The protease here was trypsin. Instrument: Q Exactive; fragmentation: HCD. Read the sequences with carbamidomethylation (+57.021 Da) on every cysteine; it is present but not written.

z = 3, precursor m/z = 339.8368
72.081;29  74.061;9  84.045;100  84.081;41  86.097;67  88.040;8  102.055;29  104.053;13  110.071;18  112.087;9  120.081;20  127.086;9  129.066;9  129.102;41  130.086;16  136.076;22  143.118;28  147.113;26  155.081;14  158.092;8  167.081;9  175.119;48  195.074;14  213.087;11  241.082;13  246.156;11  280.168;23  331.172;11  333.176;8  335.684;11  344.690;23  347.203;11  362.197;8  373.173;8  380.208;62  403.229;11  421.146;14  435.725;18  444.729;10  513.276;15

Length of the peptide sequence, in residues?
Residues: 8.

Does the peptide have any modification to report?
The answer is no.

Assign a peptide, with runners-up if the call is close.
#1 EEAERLDR (0.99)

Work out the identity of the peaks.
84.05  imm E-H2O
86.10  imm L/I
88.04  imm D
102.06  a1
112.09  imm R-NH3
158.09  y1-NH3
175.12  y1
241.08  b2-H2O
280.17  y4 2+
335.68  y5-H2O 2+
344.69  y5 2+
380.21  y6 2+
403.23  y3
435.73  y7-H2O 2+
444.73  y7 2+

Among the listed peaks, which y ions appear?
y1, y3, y4, y5, y6 and y7.

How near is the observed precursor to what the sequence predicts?
The calculated m/z equals 339.8368; accordingly, the error equals -0.1 ppm.

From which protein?
Radixin (Rdx, P26043), residues 384 to 391.

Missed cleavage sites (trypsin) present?
1, after R5.